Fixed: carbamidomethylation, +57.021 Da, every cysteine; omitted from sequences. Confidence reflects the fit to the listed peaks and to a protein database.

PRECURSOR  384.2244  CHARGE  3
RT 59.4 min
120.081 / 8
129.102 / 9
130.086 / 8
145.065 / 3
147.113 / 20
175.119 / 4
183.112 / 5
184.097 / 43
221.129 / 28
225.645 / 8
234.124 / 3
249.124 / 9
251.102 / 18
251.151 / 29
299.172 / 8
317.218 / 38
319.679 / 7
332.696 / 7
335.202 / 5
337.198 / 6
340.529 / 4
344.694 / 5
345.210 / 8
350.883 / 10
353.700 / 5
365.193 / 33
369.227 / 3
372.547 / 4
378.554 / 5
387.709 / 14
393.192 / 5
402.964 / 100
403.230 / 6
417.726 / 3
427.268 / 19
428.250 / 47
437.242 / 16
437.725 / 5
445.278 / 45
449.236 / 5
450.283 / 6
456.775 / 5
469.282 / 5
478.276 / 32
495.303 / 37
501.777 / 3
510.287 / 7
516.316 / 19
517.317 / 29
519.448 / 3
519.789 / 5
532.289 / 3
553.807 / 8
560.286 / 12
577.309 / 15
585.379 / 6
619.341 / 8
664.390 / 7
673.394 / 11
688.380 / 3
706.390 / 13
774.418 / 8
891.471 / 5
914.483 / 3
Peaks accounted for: y1+ 147.113 | y3+ 317.218 | y4+ 445.278 | y5+ 673.394 | y5++ 337.198 | b2+ 251.151 | b3+ 365.193 | b4+ 478.276 | b5+ 706.390 | b5++ 353.700 | b6++ 417.726 | b7+ 891.471 | y1-H2O+ 129.102 | y1-NH3+ 130.086 | y4-H2O+ 427.268 | y4-NH3+ 428.250 | b5-H2O+ 688.380 | b5-H2O++ 344.694 | b7-NH3++ 437.725 | a4+ 450.283 | parent-NH3+++ 378.554 | internal-QGI 299.172
What it could be:
#1 LHNIK[Succinyl]QGIK - 0.99
Modifications: succinylation on K5
Molecular formula: C51H87N15O15
Theoretical neutral mass: 1149.6506 Da
Source protein: Mitochondrial outer membrane protein OM45 (OM45, P16547)
Taxon: Saccharomyces cerevisiae

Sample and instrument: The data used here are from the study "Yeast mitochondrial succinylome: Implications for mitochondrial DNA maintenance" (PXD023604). In terms of species, the sample is from Saccharomyces cerevisiae. The sample: material: mitochondria (mitoplasts); genotype: wild type; extract: anti-succinyllysine enrichment. For digestion, trypsin was used. The instrument was LTQ Orbitrap Elite, and the fragmentation method was HCD.